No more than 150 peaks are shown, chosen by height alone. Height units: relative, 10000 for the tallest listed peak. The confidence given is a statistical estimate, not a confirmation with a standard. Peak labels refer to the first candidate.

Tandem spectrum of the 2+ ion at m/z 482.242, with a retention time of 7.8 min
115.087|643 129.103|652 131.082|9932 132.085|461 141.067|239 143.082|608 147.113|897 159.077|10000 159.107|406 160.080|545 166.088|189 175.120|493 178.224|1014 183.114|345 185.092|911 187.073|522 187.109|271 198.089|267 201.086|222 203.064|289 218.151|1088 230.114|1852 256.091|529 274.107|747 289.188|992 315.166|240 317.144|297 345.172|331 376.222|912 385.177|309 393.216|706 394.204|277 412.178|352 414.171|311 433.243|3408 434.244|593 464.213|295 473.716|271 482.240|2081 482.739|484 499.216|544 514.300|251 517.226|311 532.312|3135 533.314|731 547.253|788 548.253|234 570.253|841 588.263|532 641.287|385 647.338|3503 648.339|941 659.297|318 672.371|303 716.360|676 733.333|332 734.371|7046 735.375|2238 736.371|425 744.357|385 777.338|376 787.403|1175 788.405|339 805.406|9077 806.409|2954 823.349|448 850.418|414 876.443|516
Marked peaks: y1 +K (147.113), y2 +A (218.151), y3 +A (289.188), y4 +S (376.222), y5 +G (433.243), y6 +V (532.312), y7 +D (647.338), y8 +S (734.371), y9 +A (805.406), y10 +A (876.443), b2 +SA (159.077), b3 +A (230.114), b4 +S (317.144), b7 +DVG (588.263), y1-H2O (129.103), y6-H2O (514.300), y7-H2O^2 (315.166), y8-H2O (716.360), y9-H2O (787.403), y9-H2O^2 (394.204), b2-H2O (141.067), b7-H2O (570.253), a2 (131.082), prec^2 (482.240), internal AA-CO (115.087), internal AA (143.082), a2 M+1 (132.085), b2 M+1 (160.080), y5 M+1 (434.244), prec^2 M+1 (482.739), y6 M+1 (533.314), y7 M+1 (648.339), y8 M+1 (735.375), y9-H2O M+1 (788.405), y9 M+1 (806.409)
Possible identities: {"SAASDVGSAAK": "very strong, 99%"}
Calculated mass: 962.4669 Da; Explained intensity: 83%; Bond coverage: 10 of 10; Source protein: Uncharacterized protein (I4F81_003663, A0ACC3BST7); Protein positions: 140-150; Observed mass: 962.469 Da

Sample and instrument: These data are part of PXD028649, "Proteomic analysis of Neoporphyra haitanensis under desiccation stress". Sample from Pyropia haitanensis. Sample details: material: thalli; treatment: hydrated (control). The peptides come from proteins digested with trypsin. Instrument: Orbitrap Fusion Lumos, HCD.